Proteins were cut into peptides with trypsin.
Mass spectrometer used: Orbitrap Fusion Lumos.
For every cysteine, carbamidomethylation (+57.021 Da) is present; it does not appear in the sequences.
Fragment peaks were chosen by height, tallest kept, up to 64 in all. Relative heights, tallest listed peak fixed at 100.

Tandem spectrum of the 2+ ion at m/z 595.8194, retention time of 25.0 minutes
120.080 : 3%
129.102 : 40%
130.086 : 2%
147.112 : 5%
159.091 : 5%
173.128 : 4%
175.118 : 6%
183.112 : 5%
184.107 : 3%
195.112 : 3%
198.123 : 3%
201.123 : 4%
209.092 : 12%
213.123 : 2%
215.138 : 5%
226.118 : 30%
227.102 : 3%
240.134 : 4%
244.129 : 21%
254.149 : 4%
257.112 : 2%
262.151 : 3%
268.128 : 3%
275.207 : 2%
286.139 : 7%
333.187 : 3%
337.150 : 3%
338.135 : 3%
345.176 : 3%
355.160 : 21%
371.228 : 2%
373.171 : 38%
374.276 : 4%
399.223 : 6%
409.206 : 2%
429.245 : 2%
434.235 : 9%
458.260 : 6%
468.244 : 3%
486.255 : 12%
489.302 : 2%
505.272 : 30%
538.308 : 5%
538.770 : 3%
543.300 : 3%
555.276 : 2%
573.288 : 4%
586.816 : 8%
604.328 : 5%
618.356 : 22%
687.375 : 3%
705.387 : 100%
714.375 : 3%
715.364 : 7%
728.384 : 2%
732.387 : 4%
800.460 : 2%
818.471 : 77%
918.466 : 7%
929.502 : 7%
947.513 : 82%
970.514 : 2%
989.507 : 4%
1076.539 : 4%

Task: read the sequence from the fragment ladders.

Neutral precursor mass: 1189.624 Da, from m/z 595.8194 at charge 2+.

y ions, from the C-terminus, starting at water plus a proton (19.018):
y1 175.118: +156.100 = R
y2 262.151: +87.033 = S
y3 333.187: +71.036 = A
y4 434.235: +101.048 = T
y5 505.272: +71.037 = A
y6 618.356: +113.084 = L/I
y7 705.387: +87.031 = S
y8 818.471: +113.084 = L/I
y9 947.513: +129.042 = E
Subtract the last y ion from the whole peptide (MH+): 243.12 = a mass that would fit D + K, or G + W, or R + S

b series, reading in from the N-terminus, initial value a proton (1.007):
b2 244.129: +243.122 = a mass that would fit D + K, or R + S
b3 373.171: +129.042 = E
b4 486.255: +113.084 = L/I
b5 573.288: +87.033 = S

Result: (243.122 Da)ELSLATASR, incomplete where a mass is shown. Leu and Ile weigh the same, so both are written L.

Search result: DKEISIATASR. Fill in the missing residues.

Gap 243.122 -> DK (243.122)
The whole peptide comes to 1189.630 Da, against 1189.624 measured.

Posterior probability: 0.99
Fragment matches: 173.128 IS-CO internal; 175.118 y1; 183.112 IS-H2O internal; 201.123 IS internal; 226.118 b2-H2O; 227.102 b2-NH3; 244.129 b2; 262.151 y2; 333.187 y3; 345.176 a3; 355.160 b3-H2O; 371.228 KEI internal; 373.171 b3; 434.235 y4; 458.260 a4; 468.244 b4-H2O; 486.255 b4; 505.272 y5; 538.308 y10^2; 555.276 b5-H2O; 573.288 b5; 586.816 prec-H2O^2; 618.356 y6; 687.375 y7-H2O; 705.387 y7; 800.460 y8-H2O; 818.471 y8; 947.513 y9